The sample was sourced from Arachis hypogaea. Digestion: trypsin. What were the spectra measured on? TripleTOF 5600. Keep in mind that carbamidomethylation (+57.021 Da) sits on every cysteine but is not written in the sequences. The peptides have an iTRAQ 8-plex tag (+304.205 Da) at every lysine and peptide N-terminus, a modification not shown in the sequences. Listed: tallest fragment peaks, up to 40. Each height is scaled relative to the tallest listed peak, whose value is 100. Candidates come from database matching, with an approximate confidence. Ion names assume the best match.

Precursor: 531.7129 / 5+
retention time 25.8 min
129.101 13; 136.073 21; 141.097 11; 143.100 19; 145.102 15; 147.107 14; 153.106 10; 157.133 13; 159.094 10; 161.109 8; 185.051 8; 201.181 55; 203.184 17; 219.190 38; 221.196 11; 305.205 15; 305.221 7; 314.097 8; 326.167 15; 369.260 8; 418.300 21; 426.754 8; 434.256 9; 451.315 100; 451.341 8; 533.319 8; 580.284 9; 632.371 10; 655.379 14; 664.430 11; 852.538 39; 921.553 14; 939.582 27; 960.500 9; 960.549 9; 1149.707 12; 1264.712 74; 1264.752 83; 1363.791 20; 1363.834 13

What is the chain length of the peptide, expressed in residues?
Residues: 17.

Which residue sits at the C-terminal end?
It is lysine (K).

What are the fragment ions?
451.315: y1, 664.430: y4, 369.260: b1^2+, 852.538: b2, 939.582: b3, 1149.707: b5, 1264.752: b6, 1363.791: b7, 921.553: b3-H2O

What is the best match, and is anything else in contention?
KDSPLDVIAINDTGGVK [0.99]

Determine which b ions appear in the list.
b1, b2, b3, b5, b6 and b7.

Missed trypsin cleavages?
1 missed: after K1.